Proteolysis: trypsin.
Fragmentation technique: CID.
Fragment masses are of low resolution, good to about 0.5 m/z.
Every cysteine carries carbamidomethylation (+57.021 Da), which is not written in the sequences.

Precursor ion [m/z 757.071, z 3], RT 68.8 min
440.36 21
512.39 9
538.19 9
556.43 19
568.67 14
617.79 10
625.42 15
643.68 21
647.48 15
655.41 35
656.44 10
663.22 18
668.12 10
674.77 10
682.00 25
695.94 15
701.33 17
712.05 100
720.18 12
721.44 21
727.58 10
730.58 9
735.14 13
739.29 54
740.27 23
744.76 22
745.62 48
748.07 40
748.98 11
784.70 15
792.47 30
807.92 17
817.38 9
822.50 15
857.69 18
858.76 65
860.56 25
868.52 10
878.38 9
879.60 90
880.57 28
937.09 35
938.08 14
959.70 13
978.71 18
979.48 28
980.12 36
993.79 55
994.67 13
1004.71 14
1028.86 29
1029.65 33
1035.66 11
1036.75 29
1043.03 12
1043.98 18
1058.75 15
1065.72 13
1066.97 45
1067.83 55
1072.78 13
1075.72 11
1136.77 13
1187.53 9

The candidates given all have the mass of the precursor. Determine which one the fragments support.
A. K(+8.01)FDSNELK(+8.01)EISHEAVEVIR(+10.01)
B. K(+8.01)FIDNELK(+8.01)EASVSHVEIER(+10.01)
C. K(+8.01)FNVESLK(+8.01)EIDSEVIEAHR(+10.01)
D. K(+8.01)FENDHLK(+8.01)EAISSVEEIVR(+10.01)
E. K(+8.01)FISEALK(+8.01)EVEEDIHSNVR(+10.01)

B

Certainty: secure
Explained peaks:
712.05 → y18+++
879.60 → y7+ or y15++
993.79 → y17++
739.29 → b13++
1066.97 → y18++
655.41 → y5+
937.09 → y16++
792.47 → y6+
556.43 → y4+
978.71 → y8+ or b17++
857.69 → b15++
701.33 → y12++
807.92 → b14++
822.50 → y14++
695.94 → b12++ or b18+++
1004.71 → b8+
1136.77 → y10+
1065.72 → y9+
1043.03 → b18++
868.52 → b7+
656.44 → y5+ isotope
512.39 → b4+